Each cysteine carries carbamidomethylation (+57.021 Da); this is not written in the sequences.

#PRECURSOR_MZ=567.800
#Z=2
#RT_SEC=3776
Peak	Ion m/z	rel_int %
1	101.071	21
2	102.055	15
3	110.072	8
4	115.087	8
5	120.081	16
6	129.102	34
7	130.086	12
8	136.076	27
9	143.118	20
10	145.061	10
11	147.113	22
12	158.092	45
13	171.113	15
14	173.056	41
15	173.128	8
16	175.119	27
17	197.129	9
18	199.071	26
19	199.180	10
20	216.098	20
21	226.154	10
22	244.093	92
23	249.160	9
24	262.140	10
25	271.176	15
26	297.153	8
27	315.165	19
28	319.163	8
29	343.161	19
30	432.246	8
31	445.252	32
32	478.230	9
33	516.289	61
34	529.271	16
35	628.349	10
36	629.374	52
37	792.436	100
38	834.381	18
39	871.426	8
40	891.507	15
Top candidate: N(+0.98)GAVYLAGGGVR
Conf.: very high, 98%
Next best: none
Formula: C49H79N15O16
Monoisotopic mass: 1133.5829 Da
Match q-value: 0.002
Neutral mass: 1133.585 Da
Order not shown by the fragments: N1-G2, G8-V11
Interpreted peaks: 136.08 = Imm-Y | 143.12 = int(AV-CO) | 145.06 = a2 | 158.09 = y1-NH3 | 171.11 = int(AV) | 173.06 = b2 | 175.12 = y1 | 216.10 = a3 | 244.09 = b3 | 315.17 = a4 | 343.16 = b4 | 445.25 = y5 | 516.29 = y6 | 629.37 = y7 | 792.44 = y8 | 891.51 = y9

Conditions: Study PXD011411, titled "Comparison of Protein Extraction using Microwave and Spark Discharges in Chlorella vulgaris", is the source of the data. The sample was sourced from Chlorella vulgaris. Conditions of this sample: material: whole cells; treatment: spark discharge; extract: pellet; time: directly processed. Protease for the digest: trypsin. Spectra were acquired by HCD fragmentation; the instrument was Q Exactive.